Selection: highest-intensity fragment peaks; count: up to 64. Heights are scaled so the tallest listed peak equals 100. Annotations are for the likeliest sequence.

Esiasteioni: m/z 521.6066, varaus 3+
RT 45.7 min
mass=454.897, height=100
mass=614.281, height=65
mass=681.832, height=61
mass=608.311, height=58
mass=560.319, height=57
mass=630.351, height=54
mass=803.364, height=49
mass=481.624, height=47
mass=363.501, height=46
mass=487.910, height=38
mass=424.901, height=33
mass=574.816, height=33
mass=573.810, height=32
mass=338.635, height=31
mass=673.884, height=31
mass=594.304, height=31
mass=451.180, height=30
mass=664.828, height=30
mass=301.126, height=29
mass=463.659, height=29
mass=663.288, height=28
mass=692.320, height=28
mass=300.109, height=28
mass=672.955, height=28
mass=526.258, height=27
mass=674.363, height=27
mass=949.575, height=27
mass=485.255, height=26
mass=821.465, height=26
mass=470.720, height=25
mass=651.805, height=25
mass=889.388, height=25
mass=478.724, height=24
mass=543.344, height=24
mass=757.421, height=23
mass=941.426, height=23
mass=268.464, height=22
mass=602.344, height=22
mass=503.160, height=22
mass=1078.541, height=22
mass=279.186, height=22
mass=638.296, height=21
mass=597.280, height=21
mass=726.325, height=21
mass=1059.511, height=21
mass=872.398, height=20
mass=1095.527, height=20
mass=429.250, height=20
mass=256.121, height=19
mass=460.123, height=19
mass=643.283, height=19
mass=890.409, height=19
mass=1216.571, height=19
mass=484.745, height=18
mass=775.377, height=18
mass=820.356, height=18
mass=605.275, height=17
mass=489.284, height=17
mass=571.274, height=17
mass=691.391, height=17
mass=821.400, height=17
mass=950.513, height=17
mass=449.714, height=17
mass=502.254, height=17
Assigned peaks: 560.319 -> y4, 1078.541 -> y8, 608.311 -> y9²⁺, 454.897 -> y10³⁺, 485.255 -> b4, 614.281 -> b5, 890.409 -> b7, 502.254 -> b8²⁺, 872.398 -> b7-H2O
Match: TVFHEEFIHYLK
Certainty: fairly confident, 90%
Could also be: none close
Molecular formula: C76H107N17O19
Precursor mass error: +3.2 ppm
Share of listed intensity explained: 21%
Cleavages seen: 6 of 11
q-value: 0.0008
Protein: Condensin complex subunit 3 (NCAPG, Q9BPX3)
Protein positions: 42-53
Species: Homo sapiens
Neutral mass: 1561.798 Da
Residues the ladder does not order: T1-V2, E6-F7, H9-K12

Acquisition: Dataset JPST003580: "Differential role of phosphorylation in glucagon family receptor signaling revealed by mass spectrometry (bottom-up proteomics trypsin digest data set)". organism=Homo sapiens. Proteolysis: trypsin.